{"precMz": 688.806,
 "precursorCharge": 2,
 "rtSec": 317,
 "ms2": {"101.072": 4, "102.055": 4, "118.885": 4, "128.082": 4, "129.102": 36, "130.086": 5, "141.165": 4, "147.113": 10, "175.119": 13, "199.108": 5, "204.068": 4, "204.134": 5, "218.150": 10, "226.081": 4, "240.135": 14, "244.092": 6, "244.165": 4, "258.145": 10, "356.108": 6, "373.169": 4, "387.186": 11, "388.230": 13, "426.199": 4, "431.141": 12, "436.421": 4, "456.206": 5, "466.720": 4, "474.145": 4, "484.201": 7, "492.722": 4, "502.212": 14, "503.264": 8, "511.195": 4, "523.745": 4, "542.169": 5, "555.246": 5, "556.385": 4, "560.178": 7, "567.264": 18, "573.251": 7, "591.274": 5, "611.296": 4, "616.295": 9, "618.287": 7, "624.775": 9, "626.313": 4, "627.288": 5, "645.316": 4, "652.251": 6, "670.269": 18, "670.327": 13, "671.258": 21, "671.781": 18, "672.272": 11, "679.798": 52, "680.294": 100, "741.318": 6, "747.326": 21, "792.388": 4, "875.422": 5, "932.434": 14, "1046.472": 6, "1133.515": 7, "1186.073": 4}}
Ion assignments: y1 +R 175.119, y3 +NV 388.230, y4 +D 503.264, y5 +D 618.287, y6 +E 747.326, y7 +K 875.422, y8 +G 932.434, y8++ 466.720, y9 +N 1046.472, y9++ 523.745, y10 +S 1133.515, y10++ 567.264, y11++ +D 624.775, b2 +QD 244.092, b2-H2O 226.081, b7-H2O 741.318, a1 101.072, prec-H2O++ 679.798, prec-NH3++ 680.294, internal KE-H2O 240.135, internal KE 258.145, internal KED 373.169, internal EDDN 474.145, E immonium 102.055
Assignment: QDSNGKEDDNVR
P(correct): 99%
Could also be: none
Modified residues: none
Molecular formula: C52H85N19O25
Calculated mass: 1375.5964 Da
Matched intensity: 51%
Bond coverage: 10 of 11
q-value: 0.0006
Measured neutral mass: 1375.597 Da
Order not fixed by the main ion series: N10-V11

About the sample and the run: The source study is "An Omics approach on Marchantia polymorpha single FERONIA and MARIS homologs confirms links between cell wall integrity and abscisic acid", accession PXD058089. Sample: Marchantia polymorpha. Experimental condition: run type: fraction series; material: thallus with rhizoids; pooled conditions: Tak-1, Tak-2, Mpfer-1, Mpmri-1; extract: strong cation exchange fractionation; fraction: SCX fraction 5. Proteins were cut into peptides with trypsin. How were the spectra acquired? On Q Exactive Plus, using HCD.